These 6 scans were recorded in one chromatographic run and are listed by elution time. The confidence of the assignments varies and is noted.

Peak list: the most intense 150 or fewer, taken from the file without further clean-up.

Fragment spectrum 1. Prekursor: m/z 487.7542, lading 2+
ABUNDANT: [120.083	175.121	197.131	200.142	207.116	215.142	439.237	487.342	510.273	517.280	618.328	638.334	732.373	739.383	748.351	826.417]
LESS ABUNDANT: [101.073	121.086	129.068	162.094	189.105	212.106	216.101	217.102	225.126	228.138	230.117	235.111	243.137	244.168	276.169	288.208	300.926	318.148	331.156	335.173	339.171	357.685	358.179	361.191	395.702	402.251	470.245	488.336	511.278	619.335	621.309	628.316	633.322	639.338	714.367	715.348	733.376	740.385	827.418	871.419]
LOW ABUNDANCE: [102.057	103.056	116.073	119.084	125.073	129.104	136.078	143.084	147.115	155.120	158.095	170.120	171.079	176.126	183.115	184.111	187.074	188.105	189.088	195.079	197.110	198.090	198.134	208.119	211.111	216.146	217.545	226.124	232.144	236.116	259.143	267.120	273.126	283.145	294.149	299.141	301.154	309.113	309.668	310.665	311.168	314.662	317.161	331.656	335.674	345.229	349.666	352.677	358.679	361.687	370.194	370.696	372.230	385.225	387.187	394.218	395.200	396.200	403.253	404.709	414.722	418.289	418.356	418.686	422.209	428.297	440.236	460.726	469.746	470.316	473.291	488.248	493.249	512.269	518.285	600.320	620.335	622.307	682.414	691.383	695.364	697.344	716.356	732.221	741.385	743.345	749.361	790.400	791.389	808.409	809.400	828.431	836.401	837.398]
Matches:
  EINTDNLR: 95%
Backbone bonds with an ion: 6 of 7
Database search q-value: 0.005
Protein's organism: Carnobacterium maltaromaticum
Neutral mass: 973.494 Da
Fragment annotation: y6 at 732.373, a2 at 215.142, y5 at 618.328, y4 at 517.280, y1 at 175.121, y3 at 402.251, y6-NH3 at 715.348, y6+i at 733.376, y6-NH3²⁺ at 358.179, b2-H2O at 225.126, y6-H2O²⁺ at 357.685, y6-H2O at 714.367, b3-H2O at 339.171, y5+i at 619.335, b2 at 243.137, y2 at 288.208, a1 at 102.057, a2+i at 216.146, y4+i at 518.285, y4²⁺ at 259.143, y6-NH3²⁺+i at 358.679, y6-NH3+i at 716.356, y5-H2O at 600.320, y1-NH3 at 158.095, y3+i at 403.253, y5²⁺ at 309.668, y5+2i at 620.335, y1+i at 176.126, y5-NH3²⁺ at 301.154, y3-NH3 at 385.225, y7-NH3²⁺ at 414.722
Likely co-fragmented peptide: FSTQAYTR [z=2] - b2 at 235.111, y2 at 276.169, y3 at 439.237, y4 at 510.273, y5 at 638.334, y6 at 739.383, y7 at 826.417

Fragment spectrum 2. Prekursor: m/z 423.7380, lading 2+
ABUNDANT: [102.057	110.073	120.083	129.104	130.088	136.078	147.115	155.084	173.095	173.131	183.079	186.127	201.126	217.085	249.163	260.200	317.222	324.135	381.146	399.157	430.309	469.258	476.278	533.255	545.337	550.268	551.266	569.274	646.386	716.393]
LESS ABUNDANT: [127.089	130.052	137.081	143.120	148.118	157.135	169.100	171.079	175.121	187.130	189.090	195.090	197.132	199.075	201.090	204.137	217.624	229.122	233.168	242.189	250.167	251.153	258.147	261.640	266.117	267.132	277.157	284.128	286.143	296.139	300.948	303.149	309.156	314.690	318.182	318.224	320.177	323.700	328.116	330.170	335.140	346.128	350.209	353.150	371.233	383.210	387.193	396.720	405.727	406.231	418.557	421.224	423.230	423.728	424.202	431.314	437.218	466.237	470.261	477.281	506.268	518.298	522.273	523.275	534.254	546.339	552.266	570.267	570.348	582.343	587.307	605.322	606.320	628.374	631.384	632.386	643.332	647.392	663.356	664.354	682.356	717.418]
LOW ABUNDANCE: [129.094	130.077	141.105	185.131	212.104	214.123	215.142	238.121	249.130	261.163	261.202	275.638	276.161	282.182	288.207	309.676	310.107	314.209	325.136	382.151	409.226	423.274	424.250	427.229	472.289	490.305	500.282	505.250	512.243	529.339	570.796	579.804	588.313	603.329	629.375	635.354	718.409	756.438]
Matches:
  EALTDIGK: 55%
Neutral mass: 845.461 Da
Fragment annotation: y1 at 147.115, y3 at 317.222, y1-H2O at 129.104, y6 at 646.386, y1-NH3 at 130.088, b2-H2O at 183.079, a1 at 102.057, a2 at 173.095, y2-H2O at 186.127, y6+i at 647.392, y6²⁺ at 323.700, TDIG internal at 387.193, DIG internal at 286.143, y1+i at 148.118, y7-H2O²⁺ at 350.209, y7 at 717.418, y5-H2O²⁺ at 258.147, b7-H2O at 682.356, y2-H2O+i at 187.130, b2 at 201.090, y6-H2O at 628.374, LTD internal at 330.170, y3+i at 318.224, y2 at 204.137, b6 at 643.332, y6-H2O²⁺ at 314.690, b5-H2O at 512.243, y6-H2O+i at 629.375

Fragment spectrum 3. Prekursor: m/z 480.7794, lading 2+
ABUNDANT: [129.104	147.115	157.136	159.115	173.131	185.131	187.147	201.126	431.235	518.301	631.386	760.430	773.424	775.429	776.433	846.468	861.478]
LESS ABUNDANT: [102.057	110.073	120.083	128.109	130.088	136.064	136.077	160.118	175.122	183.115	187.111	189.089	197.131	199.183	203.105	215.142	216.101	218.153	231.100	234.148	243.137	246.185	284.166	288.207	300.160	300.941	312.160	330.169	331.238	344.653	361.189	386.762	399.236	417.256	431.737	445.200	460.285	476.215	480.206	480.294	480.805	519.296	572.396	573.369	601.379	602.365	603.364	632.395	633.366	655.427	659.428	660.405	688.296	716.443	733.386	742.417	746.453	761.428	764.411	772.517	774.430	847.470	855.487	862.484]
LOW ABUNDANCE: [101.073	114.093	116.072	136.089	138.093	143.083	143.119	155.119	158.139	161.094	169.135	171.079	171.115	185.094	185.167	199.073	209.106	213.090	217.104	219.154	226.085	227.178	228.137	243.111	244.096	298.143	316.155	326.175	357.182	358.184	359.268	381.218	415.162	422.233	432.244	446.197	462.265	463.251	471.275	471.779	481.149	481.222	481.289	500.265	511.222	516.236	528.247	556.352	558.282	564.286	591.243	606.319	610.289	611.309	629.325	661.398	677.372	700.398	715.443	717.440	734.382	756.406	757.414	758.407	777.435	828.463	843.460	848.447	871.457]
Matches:
  VTELTELR: 95%
Backbone bonds with an ion: 7 of 7
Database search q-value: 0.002
Protein's organism: Carnobacterium maltaromaticum
Neutral mass: 959.544 Da
Fragment annotation: y6 at 760.430, y5 at 631.386, a2 at 173.131, y7 at 861.478, b2 at 201.126, y4 at 518.301, b2-H2O at 183.115, y2 at 288.207, y1 at 175.122, y6+i at 761.428, b3-H2O at 312.160, Imm-E at 102.057, y7+i at 862.484, y6-H2O at 742.417, y5+i at 632.395, b3 at 330.169, y3 at 417.256, y3-H2O at 399.236, y7-H2O at 843.460, y7-H2O²⁺ at 422.233
Likely co-fragmented peptide: LADSIEIAK [z=2] - y1 at 147.115, b2 at 185.131, y2 at 218.153, b3 at 300.160, y3 at 331.238, y4 at 460.285, y5 at 573.369, b6 at 629.325, y6 at 660.405, y7 at 775.429, y8 at 846.468

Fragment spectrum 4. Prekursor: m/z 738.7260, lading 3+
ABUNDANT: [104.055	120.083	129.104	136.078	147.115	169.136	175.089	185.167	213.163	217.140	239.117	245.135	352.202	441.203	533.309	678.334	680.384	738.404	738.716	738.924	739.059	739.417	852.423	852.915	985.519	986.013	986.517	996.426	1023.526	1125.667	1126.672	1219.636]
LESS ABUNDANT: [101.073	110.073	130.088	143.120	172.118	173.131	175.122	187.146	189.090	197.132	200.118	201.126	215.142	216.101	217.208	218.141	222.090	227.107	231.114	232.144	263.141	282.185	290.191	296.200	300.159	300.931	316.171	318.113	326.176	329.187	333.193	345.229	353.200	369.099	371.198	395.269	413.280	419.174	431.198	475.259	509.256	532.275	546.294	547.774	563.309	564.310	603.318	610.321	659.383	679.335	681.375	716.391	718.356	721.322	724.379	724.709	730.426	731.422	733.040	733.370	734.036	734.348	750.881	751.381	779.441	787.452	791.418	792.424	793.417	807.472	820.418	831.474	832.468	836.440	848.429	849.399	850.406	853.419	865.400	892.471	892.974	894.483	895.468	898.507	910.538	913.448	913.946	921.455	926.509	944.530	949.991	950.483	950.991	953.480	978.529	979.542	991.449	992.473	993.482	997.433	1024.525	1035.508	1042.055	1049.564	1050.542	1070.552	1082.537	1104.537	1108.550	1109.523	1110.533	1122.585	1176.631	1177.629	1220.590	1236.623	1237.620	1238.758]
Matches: no confident match
Neutral mass: 2213.156 Da

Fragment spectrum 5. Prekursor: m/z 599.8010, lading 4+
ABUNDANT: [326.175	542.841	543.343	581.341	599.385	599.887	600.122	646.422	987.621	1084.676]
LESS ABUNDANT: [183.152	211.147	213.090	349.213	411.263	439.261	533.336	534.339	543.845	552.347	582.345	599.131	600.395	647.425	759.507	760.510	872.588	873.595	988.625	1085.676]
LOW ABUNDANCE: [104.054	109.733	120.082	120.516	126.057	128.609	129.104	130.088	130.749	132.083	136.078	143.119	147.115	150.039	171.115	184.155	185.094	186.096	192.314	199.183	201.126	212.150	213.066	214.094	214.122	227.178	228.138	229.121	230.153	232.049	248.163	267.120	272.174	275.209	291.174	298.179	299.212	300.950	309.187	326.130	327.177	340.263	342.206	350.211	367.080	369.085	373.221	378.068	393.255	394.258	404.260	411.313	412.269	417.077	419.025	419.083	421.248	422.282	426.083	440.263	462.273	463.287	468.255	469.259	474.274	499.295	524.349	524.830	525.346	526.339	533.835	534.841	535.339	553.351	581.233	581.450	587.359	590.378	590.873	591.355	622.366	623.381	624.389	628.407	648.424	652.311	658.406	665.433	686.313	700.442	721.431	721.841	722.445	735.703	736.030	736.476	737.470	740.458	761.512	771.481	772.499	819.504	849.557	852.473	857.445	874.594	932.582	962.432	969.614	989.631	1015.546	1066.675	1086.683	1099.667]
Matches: unidentified
Neutral mass: 2395.175 Da

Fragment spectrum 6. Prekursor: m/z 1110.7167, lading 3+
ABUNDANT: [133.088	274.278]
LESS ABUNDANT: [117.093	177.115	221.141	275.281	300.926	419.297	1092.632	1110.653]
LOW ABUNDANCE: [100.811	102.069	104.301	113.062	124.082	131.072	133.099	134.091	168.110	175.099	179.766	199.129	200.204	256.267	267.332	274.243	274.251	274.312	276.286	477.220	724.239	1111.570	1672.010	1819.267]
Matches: no reliable match
Neutral mass: 3329.128 Da

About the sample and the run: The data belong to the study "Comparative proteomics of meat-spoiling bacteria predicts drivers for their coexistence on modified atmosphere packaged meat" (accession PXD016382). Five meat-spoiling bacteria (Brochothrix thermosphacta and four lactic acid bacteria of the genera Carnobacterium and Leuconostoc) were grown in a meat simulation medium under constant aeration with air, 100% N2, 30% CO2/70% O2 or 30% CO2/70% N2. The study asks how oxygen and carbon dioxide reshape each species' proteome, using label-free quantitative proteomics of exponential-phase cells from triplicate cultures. Experimental condition: material: bacterial cells; medium: meat simulation medium; time: exponential growth phase. Digestion: trypsin. Which instrument and fragmentation? Q Exactive HF-X and HCD.